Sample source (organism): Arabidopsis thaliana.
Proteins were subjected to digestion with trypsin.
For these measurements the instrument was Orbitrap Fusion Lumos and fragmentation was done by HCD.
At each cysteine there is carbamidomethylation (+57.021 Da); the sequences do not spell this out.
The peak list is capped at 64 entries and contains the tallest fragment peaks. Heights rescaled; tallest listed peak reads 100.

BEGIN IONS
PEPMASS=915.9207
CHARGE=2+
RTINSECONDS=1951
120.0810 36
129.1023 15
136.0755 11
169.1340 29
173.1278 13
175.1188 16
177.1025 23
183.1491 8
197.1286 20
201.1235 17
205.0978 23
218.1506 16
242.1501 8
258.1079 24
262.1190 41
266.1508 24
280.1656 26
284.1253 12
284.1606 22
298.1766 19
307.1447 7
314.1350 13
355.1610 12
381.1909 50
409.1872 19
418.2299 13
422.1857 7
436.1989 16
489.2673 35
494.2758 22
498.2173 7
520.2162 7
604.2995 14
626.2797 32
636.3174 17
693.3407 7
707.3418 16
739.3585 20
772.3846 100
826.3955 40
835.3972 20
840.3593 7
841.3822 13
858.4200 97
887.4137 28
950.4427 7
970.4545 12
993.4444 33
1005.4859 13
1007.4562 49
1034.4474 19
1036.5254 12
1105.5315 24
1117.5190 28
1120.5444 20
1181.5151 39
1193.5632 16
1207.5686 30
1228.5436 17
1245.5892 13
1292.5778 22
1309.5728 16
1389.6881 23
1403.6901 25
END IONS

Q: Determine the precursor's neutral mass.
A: In daltons, 1829.827, from (m/z − 1.00728) × 2.

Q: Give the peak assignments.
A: 218.1506 is y2, 418.2299 is y4, 489.2673 is y5, 604.2995 is y6, 772.3846 is y8, 887.4137 is y9, 1034.4474 is y10, 1181.5151 is y11, 1309.5728 is y12, 205.0978 is b2, 262.1190 is b3, 409.1872 is b4, 129.1023 is y1-H2O, 201.1235 is y2-NH3, 970.4545 is y10-CH4SO, 1117.5190 is y11-CH4SO, 177.1025 is a2, 381.1909 is a4, 258.1079 is ADA internal, 284.1253 is DPA internal, 355.1610 is PADA internal, 120.0810 is imm(F)

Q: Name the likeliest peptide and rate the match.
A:
- GFGFIQFM(ox)DPADAAEAK (prob. 99%)

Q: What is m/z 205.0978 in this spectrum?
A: m/z 205.0978 = b2; the first 2 residues (GF), charge 1+.

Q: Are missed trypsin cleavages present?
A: Count: 0.